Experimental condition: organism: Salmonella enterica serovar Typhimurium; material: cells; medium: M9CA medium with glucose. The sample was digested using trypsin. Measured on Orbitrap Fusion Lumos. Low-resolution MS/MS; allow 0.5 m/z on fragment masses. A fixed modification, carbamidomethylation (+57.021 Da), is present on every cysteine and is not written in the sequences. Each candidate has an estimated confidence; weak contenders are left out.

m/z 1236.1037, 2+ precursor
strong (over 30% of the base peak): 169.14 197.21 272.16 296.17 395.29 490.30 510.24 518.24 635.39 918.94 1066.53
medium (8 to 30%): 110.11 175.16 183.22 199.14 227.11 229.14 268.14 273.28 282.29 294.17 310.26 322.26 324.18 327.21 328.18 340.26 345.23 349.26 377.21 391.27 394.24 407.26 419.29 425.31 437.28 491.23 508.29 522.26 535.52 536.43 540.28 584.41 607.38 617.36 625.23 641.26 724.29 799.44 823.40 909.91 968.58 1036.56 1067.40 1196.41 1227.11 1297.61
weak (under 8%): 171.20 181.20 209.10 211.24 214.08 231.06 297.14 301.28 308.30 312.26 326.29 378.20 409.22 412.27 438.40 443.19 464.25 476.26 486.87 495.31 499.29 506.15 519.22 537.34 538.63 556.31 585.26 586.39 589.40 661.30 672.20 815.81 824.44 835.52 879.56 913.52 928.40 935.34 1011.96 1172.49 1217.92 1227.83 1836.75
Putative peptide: EPIPVVPAAHYTCGGVVVDDYGR
P(correct): 99%
Chemical formula: C110H167N29O34S
Error: -0.9 ppm
Share of listed intensity explained: 49%
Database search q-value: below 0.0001
Observed mass: 2470.193 Da
Order taken from the database: E1-P2, P7-A9, H10-Y11, G14-V16, Y21-G22
Ions assigned:
918.94	y17++
395.29	y3
518.24	b5-H2O
510.24	y4
1066.53	y20++
635.39	b6
799.44	y14++
175.16	y1
227.11	b2
968.58	y18++
377.21	y3-H2O
199.14	a2
419.29	b4-H2O
322.26	b3-H2O
625.23	y5
823.40	y7
607.38	a6
437.28	b4
340.26	b3
617.36	b6-H2O
1297.61	y12
1227.11	precursor-H2O++
724.29	y6
508.29	a5
536.43	b5
1196.41	y11
1036.56	y10
110.11	H immonium
909.91	y17-H2O++
519.22	b5-H2O isotope
409.22	a4
824.44	y7 isotope
214.08	y2-H2O
209.10	b2-H2O
312.26	a3
438.40	b4 isotope
1836.75	y17